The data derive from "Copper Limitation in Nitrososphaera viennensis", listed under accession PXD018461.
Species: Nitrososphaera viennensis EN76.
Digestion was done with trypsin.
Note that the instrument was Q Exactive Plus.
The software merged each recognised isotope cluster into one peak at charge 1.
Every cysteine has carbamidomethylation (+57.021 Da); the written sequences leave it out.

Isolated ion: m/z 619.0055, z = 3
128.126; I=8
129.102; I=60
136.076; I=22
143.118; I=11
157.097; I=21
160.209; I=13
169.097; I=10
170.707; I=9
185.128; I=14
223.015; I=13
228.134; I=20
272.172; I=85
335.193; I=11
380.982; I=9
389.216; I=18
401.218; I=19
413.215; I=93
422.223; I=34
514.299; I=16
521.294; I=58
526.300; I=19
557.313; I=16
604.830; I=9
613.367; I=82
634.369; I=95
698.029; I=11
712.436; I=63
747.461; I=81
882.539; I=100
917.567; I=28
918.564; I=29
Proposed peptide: QFLPAYSMGILLVSTSK
How sure: high
Could also be: n/a
Monoisotopic mass: 1853.9961 Da; Precursor error: -0.8 ppm; Observed mass: 1853.995 Da
Ions assigned: {"y1-H2O": 129.102, "immonium Y": 136.076, "y3": 335.193, "b3": 389.216, "y4": 422.223, "y5": 521.294, "b5": 557.313, "y6": 634.369, "y7": 747.461, "y9": 917.567, "y9 13C": 918.564}